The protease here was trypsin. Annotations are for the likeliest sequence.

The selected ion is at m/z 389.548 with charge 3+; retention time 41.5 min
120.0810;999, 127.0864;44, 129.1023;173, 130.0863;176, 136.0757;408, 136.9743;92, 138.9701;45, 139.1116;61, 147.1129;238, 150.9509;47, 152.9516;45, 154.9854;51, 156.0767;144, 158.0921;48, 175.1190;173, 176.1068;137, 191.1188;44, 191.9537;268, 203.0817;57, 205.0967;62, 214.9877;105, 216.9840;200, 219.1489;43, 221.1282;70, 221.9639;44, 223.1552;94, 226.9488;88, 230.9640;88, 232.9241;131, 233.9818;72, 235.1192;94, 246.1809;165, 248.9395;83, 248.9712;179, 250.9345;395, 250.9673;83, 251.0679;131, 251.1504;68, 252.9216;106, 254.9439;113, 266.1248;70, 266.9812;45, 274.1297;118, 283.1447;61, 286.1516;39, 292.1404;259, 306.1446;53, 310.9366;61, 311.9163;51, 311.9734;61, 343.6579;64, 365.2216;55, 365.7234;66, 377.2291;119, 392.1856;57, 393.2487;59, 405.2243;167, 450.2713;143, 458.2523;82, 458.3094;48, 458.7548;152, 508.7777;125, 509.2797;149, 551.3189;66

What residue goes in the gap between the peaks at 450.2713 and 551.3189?
Gap: 101.0476 | Match: threonine (T) | Residue mass: 101.0477

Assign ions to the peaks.
mz,ion
147.11,y1 +K
246.18,y2 +V
393.25,y3 +F
450.27,y4 +G
551.32,y5 +T
292.14,b3 +GPH
405.22,b4 +I
129.10,y1-H2O
130.09,y1-NH3
274.13,b3-H2O
127.09,a2
377.23,a4
306.14,internal TGF
120.08,imm(F)

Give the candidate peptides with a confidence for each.
GPHIPNTGFVK, 99%